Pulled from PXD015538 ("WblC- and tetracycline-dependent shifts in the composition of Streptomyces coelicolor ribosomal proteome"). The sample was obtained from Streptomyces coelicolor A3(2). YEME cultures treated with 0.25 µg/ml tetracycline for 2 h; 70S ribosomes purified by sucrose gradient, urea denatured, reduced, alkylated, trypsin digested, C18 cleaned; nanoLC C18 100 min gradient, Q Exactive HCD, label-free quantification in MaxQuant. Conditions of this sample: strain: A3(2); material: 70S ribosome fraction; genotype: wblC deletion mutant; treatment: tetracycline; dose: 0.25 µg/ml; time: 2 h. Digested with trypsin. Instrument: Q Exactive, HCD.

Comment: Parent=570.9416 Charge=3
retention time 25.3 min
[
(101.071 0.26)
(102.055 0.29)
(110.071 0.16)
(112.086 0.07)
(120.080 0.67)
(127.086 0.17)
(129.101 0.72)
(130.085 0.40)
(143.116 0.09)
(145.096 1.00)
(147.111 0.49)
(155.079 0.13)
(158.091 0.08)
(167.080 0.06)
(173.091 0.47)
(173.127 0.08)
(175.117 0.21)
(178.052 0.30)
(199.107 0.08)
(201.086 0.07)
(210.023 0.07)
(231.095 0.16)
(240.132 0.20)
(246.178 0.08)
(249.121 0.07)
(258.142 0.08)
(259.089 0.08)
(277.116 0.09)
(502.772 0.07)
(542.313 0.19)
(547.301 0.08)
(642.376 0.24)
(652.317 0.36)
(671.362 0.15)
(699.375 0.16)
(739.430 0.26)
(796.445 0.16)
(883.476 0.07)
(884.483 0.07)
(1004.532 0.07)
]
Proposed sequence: TAEEFETETREAAVK 90%
Mods: none; Backbone bonds with an ion: 4 of 14; Protein's organism: Streptomyces coelicolor
Assigned peaks: 102.055 immonium E | 112.086 immonium R-17 | 120.080 immonium F | 129.101 y1-18 | 130.085 y1-17 | 145.096 a2 | 147.111 y1 | 155.079 b2-18 | 173.091 b2 | 246.178 y2 | 502.772 y9^2+ | 1004.532 y9